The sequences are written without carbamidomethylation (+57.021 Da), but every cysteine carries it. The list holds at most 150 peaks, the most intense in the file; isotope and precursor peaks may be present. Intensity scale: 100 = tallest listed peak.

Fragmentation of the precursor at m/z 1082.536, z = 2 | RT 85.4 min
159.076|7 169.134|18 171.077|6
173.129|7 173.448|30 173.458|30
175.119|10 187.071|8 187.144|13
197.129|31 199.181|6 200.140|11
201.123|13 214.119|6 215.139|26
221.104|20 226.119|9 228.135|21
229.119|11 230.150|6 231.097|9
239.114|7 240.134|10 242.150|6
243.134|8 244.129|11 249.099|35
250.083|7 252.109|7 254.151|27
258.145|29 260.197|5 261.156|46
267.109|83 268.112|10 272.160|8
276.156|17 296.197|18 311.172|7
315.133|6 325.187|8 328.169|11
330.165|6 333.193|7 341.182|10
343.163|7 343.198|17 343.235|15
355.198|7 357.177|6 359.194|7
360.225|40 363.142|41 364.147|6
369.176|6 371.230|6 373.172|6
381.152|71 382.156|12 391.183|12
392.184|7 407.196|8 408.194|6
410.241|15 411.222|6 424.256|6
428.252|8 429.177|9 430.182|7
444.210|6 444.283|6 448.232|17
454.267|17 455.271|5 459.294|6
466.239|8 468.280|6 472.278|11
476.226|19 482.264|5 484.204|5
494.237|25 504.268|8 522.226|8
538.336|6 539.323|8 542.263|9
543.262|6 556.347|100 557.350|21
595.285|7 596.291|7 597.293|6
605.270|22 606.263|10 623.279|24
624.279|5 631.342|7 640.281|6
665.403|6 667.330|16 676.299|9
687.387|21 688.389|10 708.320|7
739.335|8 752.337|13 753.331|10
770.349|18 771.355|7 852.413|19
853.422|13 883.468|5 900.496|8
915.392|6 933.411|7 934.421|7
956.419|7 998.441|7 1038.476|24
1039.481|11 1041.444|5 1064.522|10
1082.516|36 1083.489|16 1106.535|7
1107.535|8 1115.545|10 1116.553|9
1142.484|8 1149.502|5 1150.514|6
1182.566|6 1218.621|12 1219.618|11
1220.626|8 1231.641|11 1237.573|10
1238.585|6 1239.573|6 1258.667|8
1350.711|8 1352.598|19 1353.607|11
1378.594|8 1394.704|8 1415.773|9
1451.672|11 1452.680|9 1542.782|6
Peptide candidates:
* ITGVTLQVDAQGEGQYLDEK (prob. 90%)
Calculated mass: 2163.0695 Da
Explained intensity: 21%
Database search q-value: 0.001
Observed mass: 2163.057 Da
Fragment annotation:
a2: 187.14
b2-H2O: 197.13
b2: 215.14
b3-H2O: 254.15
y2-H2O: 258.15
b3: 272.16
y2: 276.16
a4: 343.24
b4: 371.23
y3-H2O: 373.17
y3: 391.18
y3 iso1: 392.18
a5: 444.28
b5-H2O: 454.27
b5-H2O iso1: 455.27
b5: 472.28
y4: 504.27
y5: 667.33
y7: 852.41
y7 iso1: 853.42
y9: 1038.48
y9 iso1: 1039.48
y10-NH3: 1149.50
y10-NH3 iso1: 1150.51
y11: 1237.57
y11 iso1: 1238.59
y12: 1352.60
y12 iso1: 1353.61
y13: 1451.67
y13 iso1: 1452.68
Likely co-fragmented peptide: EHNIEFYTTENVMPVVNK, 2+, precursor 1082.52. Ions: y2 261.16, b2 267.11, y3 360.23, b3 381.15, y4 459.29, b4 494.24, y5 556.35, b5 623.28, y6 687.39, b6 770.35, y8 900.50, b7 933.41, y11 1231.64, b11 1378.59, y12 1394.70

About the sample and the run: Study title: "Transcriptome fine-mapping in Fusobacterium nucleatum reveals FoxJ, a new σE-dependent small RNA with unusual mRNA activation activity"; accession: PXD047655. Taxon: Fusobacterium nucleatum subsp. nucleatum ATCC 23726. Experimental condition: strain: ATCC 23726; material: cells; genome: NZ_CP028109.1. enzyme=trypsin. Spectra were recorded on Orbitrap Fusion using HCD fragmentation.